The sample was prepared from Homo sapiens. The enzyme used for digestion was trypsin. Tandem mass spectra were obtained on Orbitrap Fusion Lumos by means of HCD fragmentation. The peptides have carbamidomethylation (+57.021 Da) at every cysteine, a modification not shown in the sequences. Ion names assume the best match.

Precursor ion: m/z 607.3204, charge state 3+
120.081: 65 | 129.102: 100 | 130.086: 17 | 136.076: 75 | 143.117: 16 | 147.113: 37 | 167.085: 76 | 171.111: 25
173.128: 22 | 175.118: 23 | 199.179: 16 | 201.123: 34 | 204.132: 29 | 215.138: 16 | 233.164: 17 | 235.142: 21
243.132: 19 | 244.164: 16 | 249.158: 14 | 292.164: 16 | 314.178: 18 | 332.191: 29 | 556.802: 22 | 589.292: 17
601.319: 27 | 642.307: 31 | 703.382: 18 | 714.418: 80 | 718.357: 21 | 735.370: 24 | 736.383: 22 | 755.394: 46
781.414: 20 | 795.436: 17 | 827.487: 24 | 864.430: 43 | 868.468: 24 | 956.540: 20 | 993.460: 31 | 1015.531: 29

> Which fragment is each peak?
y1 at 147.113, y2 at 204.132, y3 at 332.191, y6 at 735.370, y7 at 864.430, y8 at 993.460, b3 at 314.178, b6 at 601.319, b7 at 714.418, b8 at 827.487, b9 at 956.540, y1-H2O at 129.102, y1-NH3 at 130.086, y6-NH3 at 718.357, b6-H2O++ at 292.164, b13-NH3++ at 736.383, internal-IS-CO at 173.128, internal-IS at 201.123, internal-LE-CO at 215.138, internal-LE at 243.132, immonium F at 120.081

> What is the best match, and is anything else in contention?
1) NAKISSLLEEQFQQGK, very strong